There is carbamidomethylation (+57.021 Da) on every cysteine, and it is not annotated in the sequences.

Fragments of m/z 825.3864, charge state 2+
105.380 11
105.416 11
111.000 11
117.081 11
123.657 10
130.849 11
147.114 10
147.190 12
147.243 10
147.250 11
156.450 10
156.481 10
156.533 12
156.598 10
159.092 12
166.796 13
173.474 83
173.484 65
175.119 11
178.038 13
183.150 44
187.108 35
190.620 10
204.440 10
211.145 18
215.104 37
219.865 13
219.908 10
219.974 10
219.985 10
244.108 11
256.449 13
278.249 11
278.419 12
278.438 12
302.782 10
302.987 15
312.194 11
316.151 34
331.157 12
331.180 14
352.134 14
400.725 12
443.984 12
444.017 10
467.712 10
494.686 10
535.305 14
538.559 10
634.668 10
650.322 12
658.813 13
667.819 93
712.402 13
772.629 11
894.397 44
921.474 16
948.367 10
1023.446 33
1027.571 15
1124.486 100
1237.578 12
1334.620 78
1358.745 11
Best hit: DVTPLTEDEDAAFAR, firm, 99%
PTMs: none | Formula: C70H108N18O28 | Mass error: +0.1 ppm | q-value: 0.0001 | Protein's organism: Nitratidesulfovibrio vulgaris | Residues the ladder does not order: D1-V2, D8-E9, A11-A14
What each peak is: y1 (175.12) | internal PL-CO (183.15) | a2 (187.11) | internal PL (211.15) | b2 (215.10) | internal TPL (312.19) | b3 (316.15) | y5 (535.31) | y6 (650.32) | y12-H2O++ (658.81) | y12++ (667.82) | y8 (894.40) | y9 (1023.45) | y10 (1124.49) | y11 (1237.58) | y12 (1334.62)

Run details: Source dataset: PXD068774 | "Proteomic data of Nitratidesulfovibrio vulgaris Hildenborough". The sample was sourced from Nitratidesulfovibrio vulgaris str. Hildenborough. Experimental condition: strain: Hildenborough DSM 644; material: whole cell pellet; treatment: no sulfamethoxazole; dose: 0 µM; medium: hydrogen, acetate, sulfate; time: day 31, late stationary phase; extract: tryptic digest of crude extract. The protease used was trypsin. Instrument and fragmentation method: Orbitrap Fusion, HCD.